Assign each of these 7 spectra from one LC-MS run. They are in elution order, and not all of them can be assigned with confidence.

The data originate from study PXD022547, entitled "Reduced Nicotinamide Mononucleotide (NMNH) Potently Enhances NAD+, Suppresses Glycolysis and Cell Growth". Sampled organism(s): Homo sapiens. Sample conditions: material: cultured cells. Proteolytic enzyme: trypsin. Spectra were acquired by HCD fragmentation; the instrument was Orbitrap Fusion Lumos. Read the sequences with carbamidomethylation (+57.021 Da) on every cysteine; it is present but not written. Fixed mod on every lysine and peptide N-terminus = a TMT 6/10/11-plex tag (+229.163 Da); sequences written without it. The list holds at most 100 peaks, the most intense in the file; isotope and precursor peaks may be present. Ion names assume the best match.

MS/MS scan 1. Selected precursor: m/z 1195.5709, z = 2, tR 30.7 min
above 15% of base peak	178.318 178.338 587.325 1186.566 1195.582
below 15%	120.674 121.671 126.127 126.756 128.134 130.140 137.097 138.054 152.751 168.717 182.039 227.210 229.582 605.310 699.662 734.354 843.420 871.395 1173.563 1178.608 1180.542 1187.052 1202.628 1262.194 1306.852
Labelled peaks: [(587.325, "y5"), (1202.628, "y12"), (605.310, "b5"), (734.354, "b6"), (1186.566, "p-H2O^2+"), (1187.052, "p-NH3^2+"), (1195.582, "p^2+"), (126.127, "reporter"), (128.134, "reporter"), (130.140, "reporter")]
Shortlist:
1. SSGGSEHSTEGSVSLGDGQLNR | weak

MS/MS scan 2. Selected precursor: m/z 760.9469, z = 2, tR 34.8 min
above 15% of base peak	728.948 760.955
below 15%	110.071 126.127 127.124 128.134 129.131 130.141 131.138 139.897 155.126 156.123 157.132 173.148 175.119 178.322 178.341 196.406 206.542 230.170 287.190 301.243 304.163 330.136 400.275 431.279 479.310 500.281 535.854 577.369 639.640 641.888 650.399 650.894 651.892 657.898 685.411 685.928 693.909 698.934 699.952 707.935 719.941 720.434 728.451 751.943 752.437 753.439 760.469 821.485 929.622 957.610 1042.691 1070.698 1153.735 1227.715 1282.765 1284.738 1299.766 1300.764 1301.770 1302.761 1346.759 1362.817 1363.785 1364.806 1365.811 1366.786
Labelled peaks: [(175.119, "y1"), (304.163, "y2"), (287.190, "b1"), (400.275, "b2"), (957.610, "b5"), (479.310, "b5^2+"), (1070.698, "b6"), (535.854, "b6^2+"), (1346.759, "b8"), (500.281, "y4-CH4SO"), (1153.735, "b7-CH4SO"), (929.622, "a5"), (728.948, "p-CH4SO^2+"), (751.943, "p-H2O^2+"), (752.437, "p-NH3^2+"), (230.170, "whole tag"), (126.127, "reporter"), (127.124, "reporter"), (128.134, "reporter"), (129.131, "reporter"), (130.141, "reporter"), (131.138, "reporter")]
Shortlist:
1. GLKAELM[Oxidation]ER | strong
Error: -0.4 ppm
Share of listed intensity explained: 56%
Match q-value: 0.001
Protein: Heterogeneous nuclear ribonucleoprotein U (HNRNPU, Q00839)
Order taken from the database: K3-E5

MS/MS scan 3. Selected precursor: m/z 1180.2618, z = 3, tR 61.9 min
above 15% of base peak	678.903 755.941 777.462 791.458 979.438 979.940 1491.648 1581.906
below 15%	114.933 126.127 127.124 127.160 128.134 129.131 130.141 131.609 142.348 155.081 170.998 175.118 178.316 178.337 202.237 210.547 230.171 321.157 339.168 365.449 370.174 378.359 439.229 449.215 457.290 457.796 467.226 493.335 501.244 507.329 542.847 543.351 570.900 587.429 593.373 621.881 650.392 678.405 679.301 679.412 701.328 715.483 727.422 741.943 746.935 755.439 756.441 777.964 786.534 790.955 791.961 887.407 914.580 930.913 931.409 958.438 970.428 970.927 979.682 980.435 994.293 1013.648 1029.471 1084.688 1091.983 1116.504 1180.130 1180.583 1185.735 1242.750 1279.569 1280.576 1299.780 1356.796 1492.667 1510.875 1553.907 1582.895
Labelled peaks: [(175.118, "y1"), (501.244, "y3"), (701.328, "y5"), (887.407, "y6"), (958.438, "y7"), (1029.471, "y8"), (1116.504, "y9"), (1279.569, "y10"), (1491.648, "y12"), (930.913, "y16^2+"), (979.438, "y17^2+"), (1091.983, "y20^2+"), (587.429, "b1"), (715.483, "b2"), (786.534, "b3"), (914.580, "b4"), (457.796, "b4^2+"), (1013.648, "b5"), (507.329, "b5^2+"), (1084.688, "b6"), (542.847, "b6^2+"), (1185.735, "b7"), (593.373, "b7^2+"), (1242.750, "b8"), (621.881, "b8^2+"), (1299.780, "b9"), (650.392, "b9^2+"), (1356.796, "b10"), (678.903, "b10^2+"), (727.422, "b11^2+"), (1510.875, "b12"), (755.941, "b12^2+"), (1581.906, "b13"), (791.458, "b13^2+"), (321.157, "y2-NH3"), (970.428, "y17-H2O^2+"), (746.935, "b12-H2O^2+"), (1553.907, "a13"), (155.081, "internal-GP"), (339.168, "internal-PPGS"), (370.174, "internal-PGSQ"), (467.226, "internal-PPGSQ"), (230.171, "whole tag"), (126.127, "reporter"), (127.124, "reporter"), (128.134, "reporter"), (129.131, "reporter"), (130.141, "reporter"), (543.351, "b6^2+ iso1"), (756.441, "b12^2+ iso1"), (791.961, "b13^2+ iso1"), (931.409, "y16^2+ iso1"), (970.927, "y17-H2O^2+ iso1"), (979.940, "y17^2+ iso1"), (980.435, "y17^2+ iso2"), (1280.576, "y10 iso1")]
Shortlist:
1. KQAQVATGGGPGAPPGSQPDYSAAWAEYYR | very strong
Error: -1.3 ppm
Share of listed intensity explained: 83%
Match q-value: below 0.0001
Protein: Far upstream element-binding protein 2 (KHSRP, Q92945)
Order taken from the database: P15-Q18, P19-D20, A26-E27

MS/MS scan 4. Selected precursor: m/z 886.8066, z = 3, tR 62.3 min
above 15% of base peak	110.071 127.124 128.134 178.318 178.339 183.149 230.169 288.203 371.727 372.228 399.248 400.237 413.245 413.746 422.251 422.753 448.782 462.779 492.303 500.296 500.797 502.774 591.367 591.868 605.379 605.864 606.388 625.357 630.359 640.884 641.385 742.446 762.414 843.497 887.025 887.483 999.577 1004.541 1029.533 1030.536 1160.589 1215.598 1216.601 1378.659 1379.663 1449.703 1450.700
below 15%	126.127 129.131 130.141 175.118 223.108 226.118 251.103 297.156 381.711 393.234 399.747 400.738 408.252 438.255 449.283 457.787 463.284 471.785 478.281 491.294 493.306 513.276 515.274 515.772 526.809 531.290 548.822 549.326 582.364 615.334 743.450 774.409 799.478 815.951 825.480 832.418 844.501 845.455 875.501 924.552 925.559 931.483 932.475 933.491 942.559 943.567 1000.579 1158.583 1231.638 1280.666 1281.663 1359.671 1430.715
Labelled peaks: [(175.118, "y1"), (288.203, "y2"), (774.409, "y7"), (845.455, "y8"), (1029.533, "y10"), (515.274, "y10^2+"), (1158.583, "y11"), (1215.598, "y12"), (1378.659, "y13"), (1449.703, "y14"), (393.234, "b1"), (492.303, "b2"), (605.379, "b3"), (742.446, "b4"), (371.727, "b4^2+"), (843.497, "b5"), (422.251, "b5^2+"), (942.559, "b6"), (471.785, "b6^2+"), (999.577, "b7"), (500.296, "b7^2+"), (548.822, "b8^2+"), (640.884, "b10^2+"), (825.480, "b5-H2O"), (413.245, "b5-H2O^2+"), (924.552, "b6-H2O"), (462.779, "b6-H2O^2+"), (491.294, "b7-H2O^2+"), (110.071, "immonium H"), (230.169, "whole tag"), (126.127, "reporter"), (127.124, "reporter"), (128.134, "reporter"), (129.131, "reporter"), (130.141, "reporter"), (372.228, "b4^2+ iso1"), (413.746, "b5-H2O^2+ iso1"), (422.753, "b5^2+ iso1"), (463.284, "b6-H2O^2+ iso1"), (493.306, "b2 iso1"), (500.797, "b7^2+ iso1"), (515.772, "y10^2+ iso1"), (549.326, "b8^2+ iso1"), (606.388, "b3 iso1"), (641.385, "b10^2+ iso1"), (743.450, "b4 iso1"), (844.501, "b5 iso1"), (925.559, "b6-H2O iso1"), (943.567, "b6 iso1"), (1000.579, "b7 iso1"), (1030.536, "y10 iso1"), (1216.601, "y12 iso1"), (1379.663, "y13 iso1"), (1450.700, "y14 iso1")]
Shortlist:
1. YVIHTVGPIAYGEPSASQAAELR | very strong
Error: -1.4 ppm
Share of listed intensity explained: 65%
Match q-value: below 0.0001
Protein: ADP-ribose glycohydrolase MACROD1 (MACROD1, Q9BQ69)
Order taken from the database: P14-S15, S17-E21
Another precursor seems to contribute: FTFHLEPQAQATQVSDVPATSR, charge 3, m/z 887.13; its peaks: y5 531.290, b3 625.357, y6 630.359, b4 762.414, y8 832.418, b5 875.501, y9 931.483, b6 1004.541, y11 1160.589, y12 1231.638

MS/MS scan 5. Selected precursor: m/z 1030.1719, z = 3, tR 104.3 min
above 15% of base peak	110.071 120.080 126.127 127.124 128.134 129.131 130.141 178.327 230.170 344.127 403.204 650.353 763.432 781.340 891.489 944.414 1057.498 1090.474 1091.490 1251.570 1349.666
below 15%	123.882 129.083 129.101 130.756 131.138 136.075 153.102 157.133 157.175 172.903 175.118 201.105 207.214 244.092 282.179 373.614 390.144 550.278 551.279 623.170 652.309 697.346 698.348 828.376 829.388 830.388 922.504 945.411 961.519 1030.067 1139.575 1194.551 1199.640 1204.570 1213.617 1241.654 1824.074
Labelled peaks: [(175.118, "y1"), (652.309, "y5"), (781.340, "y6"), (944.414, "y7"), (1057.498, "y8"), (1194.551, "y9"), (1251.570, "y10"), (650.353, "b3"), (763.432, "b4"), (891.489, "b5"), (1349.666, "b10"), (244.092, "internal-QD"), (110.071, "immonium H"), (120.080, "immonium F"), (136.075, "immonium Y"), (230.170, "whole tag"), (126.127, "reporter"), (127.124, "reporter"), (128.134, "reporter"), (129.131, "reporter"), (130.141, "reporter"), (131.138, "reporter"), (945.411, "y7 iso1")]
Shortlist:
1. WSFLQGQDSAIFDLGHLYEEYQGR | strong
Error: +0.3 ppm
Share of listed intensity explained: 56%
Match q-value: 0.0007
Protein: Keratin, type II cytoskeletal 80 (KRT80, Q6KB66)
Order taken from the database: W1-F3, G6-A10, I11-L14, E20-G23

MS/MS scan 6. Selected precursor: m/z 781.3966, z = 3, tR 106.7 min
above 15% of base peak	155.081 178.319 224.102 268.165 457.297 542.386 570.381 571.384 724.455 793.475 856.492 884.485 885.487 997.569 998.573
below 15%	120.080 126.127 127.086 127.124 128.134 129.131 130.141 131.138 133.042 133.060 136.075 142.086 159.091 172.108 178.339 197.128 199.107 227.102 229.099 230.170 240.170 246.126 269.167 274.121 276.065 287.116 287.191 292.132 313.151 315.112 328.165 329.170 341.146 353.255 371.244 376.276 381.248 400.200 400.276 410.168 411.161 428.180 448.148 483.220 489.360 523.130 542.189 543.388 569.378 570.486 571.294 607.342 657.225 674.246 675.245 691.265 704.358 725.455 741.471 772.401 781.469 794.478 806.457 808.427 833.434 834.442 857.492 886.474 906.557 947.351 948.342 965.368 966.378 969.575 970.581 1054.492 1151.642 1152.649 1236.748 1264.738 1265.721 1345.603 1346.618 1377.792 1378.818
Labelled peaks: [(292.132, "y2"), (965.368, "y8"), (1345.603, "y12"), (287.191, "b1"), (400.276, "b2"), (457.297, "b3"), (570.381, "b4"), (724.455, "b6"), (884.485, "b7"), (997.569, "b8"), (1151.642, "b10"), (1264.738, "b11"), (274.121, "y2-H2O"), (947.351, "y8-H2O"), (948.342, "y8-NH3"), (542.386, "a4"), (856.492, "a7"), (969.575, "a8"), (268.165, "internal-GLP"), (315.112, "internal-PGC"), (341.146, "internal-PEN"), (381.248, "internal-LGLP"), (428.180, "internal-PENS"), (448.148, "internal-NSMD"), (607.342, "internal-PGLLPE"), (674.246, "internal-PENSMD"), (133.042, "immonium C(cam)"), (230.170, "whole tag"), (126.127, "reporter"), (127.124, "reporter"), (128.134, "reporter"), (129.131, "reporter"), (130.141, "reporter"), (131.138, "reporter"), (269.167, "internal-GLP iso1"), (543.388, "a4 iso1"), (571.384, "b4 iso1"), (675.245, "internal-PENSMD iso1"), (725.455, "b6 iso1"), (857.492, "a7 iso1"), (885.487, "b7 iso1"), (966.378, "y8 iso1"), (970.581, "a8 iso1"), (998.573, "b8 iso1"), (1152.649, "b10 iso1"), (1346.618, "y12 iso1")]
Shortlist:
1. GLGLPGCIPGLLPENSMDCI | very strong
Error: -0.1 ppm
Share of listed intensity explained: 64%
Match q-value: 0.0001
Protein: Histone chaperone ASF1B (ASF1B, Q9NVP2)
Order taken from the database: P5-G6, P9-G10, P13-D18, C19-I20

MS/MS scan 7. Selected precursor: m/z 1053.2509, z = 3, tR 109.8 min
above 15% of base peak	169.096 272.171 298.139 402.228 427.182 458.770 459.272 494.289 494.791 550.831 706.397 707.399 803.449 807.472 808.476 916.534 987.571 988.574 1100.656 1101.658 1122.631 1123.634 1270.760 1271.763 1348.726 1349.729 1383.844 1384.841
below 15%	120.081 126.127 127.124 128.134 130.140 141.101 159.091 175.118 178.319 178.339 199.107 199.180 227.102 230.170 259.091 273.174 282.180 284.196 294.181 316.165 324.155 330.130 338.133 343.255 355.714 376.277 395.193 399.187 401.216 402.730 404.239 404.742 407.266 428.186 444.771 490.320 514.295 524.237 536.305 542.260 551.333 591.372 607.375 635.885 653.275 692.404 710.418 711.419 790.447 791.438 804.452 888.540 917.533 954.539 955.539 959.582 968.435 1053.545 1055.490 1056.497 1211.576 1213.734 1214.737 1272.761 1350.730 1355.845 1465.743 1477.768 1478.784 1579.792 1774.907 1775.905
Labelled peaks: [(175.118, "y1"), (272.171, "y2"), (401.216, "y3"), (514.295, "y4"), (710.418, "y6"), (355.714, "y6^2+"), (807.472, "y7"), (404.239, "y7^2+"), (954.539, "y8"), (1122.631, "y10"), (1348.726, "y12"), (1477.768, "y13"), (1774.907, "y16"), (343.255, "b1"), (490.320, "b2"), (591.372, "b3"), (706.397, "b4"), (803.449, "b5"), (916.534, "b6"), (987.571, "b7"), (1100.656, "b8"), (1213.734, "b9"), (1270.760, "b10"), (1383.844, "b11"), (692.404, "y6-H2O"), (790.447, "y7-NH3"), (888.540, "a6"), (959.582, "a7"), (1355.845, "a11"), (141.101, "internal-PA-CO"), (169.096, "internal-PA"), (199.107, "internal-EP-CO"), (227.102, "internal-EP"), (259.091, "internal-EE"), (282.180, "internal-PLA"), (284.196, "internal-LLG"), (294.181, "internal-PPV"), (298.139, "internal-PAE"), (316.165, "internal-PAF"), (324.155, "internal-PEP"), (330.130, "internal-AEE"), (395.193, "internal-PEPA"), (407.266, "internal-PPVL"), (427.182, "internal-PAEE"), (524.237, "internal-PAEEP"), (536.305, "internal-PPVLE"), (542.260, "internal-PEPAF"), (653.275, "internal-PAEEPE"), (120.081, "immonium F"), (230.170, "whole tag"), (126.127, "reporter"), (127.124, "reporter"), (128.134, "reporter"), (130.140, "reporter"), (273.174, "y2 iso1"), (404.742, "y7^2+ iso1"), (428.186, "internal-PAEE iso1"), (707.399, "b4 iso1"), (711.419, "y6 iso1"), (804.452, "b5 iso1"), (808.476, "y7 iso1"), (917.533, "b6 iso1"), (955.539, "y8 iso1"), (988.574, "b7 iso1"), (1101.658, "b8 iso1"), (1123.634, "y10 iso1"), (1214.737, "b9 iso1"), (1271.763, "b10 iso1"), (1272.761, "b10 iso2"), (1349.729, "y12 iso1"), (1350.730, "y12 iso2"), (1384.841, "b11 iso1"), (1478.784, "y13 iso1"), (1775.905, "y16 iso1")]
Shortlist:
1. LFTDPLALLGLPAEEPEPAFPPVLEPR | very strong
Error: -0.2 ppm
Share of listed intensity explained: 79%
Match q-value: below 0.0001
Protein: Signal-induced proliferation-associated protein 1 (SIPA1, Q96FS4)
Order taken from the database: P12-E14, P16-E17, P18-A19, P22-V23